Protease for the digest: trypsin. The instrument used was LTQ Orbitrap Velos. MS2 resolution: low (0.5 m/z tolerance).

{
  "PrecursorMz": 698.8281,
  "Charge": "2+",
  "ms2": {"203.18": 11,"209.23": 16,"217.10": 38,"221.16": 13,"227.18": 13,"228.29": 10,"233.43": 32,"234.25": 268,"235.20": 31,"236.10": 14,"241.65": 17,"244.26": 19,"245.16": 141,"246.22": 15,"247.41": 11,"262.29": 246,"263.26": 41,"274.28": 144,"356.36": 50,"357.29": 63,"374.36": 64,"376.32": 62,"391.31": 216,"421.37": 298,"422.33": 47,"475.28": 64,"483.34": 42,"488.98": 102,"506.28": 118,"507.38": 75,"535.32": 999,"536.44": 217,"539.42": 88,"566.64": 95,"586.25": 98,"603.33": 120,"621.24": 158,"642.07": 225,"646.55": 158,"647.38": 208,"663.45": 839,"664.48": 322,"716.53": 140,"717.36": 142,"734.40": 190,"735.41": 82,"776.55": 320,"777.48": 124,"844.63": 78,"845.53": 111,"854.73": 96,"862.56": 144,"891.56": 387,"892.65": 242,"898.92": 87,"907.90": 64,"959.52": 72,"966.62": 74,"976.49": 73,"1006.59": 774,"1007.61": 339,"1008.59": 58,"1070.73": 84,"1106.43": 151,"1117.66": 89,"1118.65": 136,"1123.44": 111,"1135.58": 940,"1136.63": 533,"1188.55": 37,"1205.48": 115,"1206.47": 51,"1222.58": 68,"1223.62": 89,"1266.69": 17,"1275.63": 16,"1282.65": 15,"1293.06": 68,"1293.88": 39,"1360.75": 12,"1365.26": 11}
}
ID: NFEN[Deamidated]DLQNFVR
Assignment confidence: very high, 99%
Formula: C61H89N17O21; Monoisotopic mass: 1395.6419 Da; Mass error: -0.2 ppm; Bonds covered: 10 of 10; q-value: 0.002; Neutral mass: 1395.642 Da; Residues whose order the peaks leave open: none
Peak labels: a2 = 234.25 | b2-NH3 = 245.16 | b2 = 262.29 | y2 = 274.28 | b3-NH3 = 374.36 | b3 = 391.31 | y3 = 421.37 | y3 isotope = 422.33 | b4 = 506.28 | y4 = 535.32 | y4 isotope = 536.44 | b5-H2O = 603.33 | b5 = 621.24 | y10 2+ = 642.07 | y5 = 663.45 | y5 isotope = 664.48 | b6-NH3 = 717.36 | b6 = 734.40 | b6 isotope = 735.41 | y6 = 776.55 | y6 isotope = 777.48 | b7 = 862.56 | y7 = 891.56 | y7 isotope = 892.65 | b8-NH3 = 959.52 | b8 = 976.49 | y8 = 1006.59 | y8 isotope = 1007.61 | y9-H2O = 1117.66 | y9-NH3 = 1118.65 | b9 = 1123.44 | y9 = 1135.58 | y9 isotope = 1136.63 | b10 = 1222.58